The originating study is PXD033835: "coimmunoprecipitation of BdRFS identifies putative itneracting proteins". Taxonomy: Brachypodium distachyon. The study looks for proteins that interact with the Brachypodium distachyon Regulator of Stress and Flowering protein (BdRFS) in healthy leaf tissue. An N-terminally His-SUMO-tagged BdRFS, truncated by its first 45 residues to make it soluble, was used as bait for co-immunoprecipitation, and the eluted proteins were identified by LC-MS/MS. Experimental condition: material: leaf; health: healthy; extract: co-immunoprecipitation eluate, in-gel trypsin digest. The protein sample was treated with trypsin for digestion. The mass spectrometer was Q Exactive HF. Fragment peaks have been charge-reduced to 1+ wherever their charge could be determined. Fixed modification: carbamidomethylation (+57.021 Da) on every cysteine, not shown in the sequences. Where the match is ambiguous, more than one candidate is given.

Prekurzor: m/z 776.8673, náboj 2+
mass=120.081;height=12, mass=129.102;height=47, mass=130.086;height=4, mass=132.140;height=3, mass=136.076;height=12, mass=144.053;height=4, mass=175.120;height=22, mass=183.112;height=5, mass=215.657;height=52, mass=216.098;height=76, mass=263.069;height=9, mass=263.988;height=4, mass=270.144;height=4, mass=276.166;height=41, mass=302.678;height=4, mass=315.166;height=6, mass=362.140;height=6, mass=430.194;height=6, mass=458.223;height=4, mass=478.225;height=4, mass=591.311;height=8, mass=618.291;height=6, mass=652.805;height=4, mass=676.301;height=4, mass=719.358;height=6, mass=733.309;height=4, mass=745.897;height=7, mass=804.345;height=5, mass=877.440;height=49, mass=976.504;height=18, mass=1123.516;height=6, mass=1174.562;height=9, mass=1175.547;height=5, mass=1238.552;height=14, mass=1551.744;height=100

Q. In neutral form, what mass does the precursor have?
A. 1551.720 Da, found by subtracting 1.00728 from the m/z and multiplying the difference by 2.

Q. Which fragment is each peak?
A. 175.120 = y1 +R, 276.166 = y2 +T, 478.225 = y4 +SD, 591.311 = y5 +L, 719.358 = y6 +Q, 877.440 = y8 +TG, 976.504 = y9 +V, 1238.552 = y11 +DM(+15.99), 216.098 = b2 +TN, 315.166 = b3 +V, 430.194 = b4 +D, 676.301 = b6 +M(+15.99)V, 263.069 = int(DM(+15.99)), 362.140 = int(VDM(+15.99))

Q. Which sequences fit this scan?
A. TNVDM(+15.99)VTGQLSDTR
Conf.: 0.99

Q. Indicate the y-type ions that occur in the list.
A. y1, y2, y4, y5, y6, y8, y9 and y11.

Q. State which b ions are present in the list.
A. b2, b3, b4 and b6.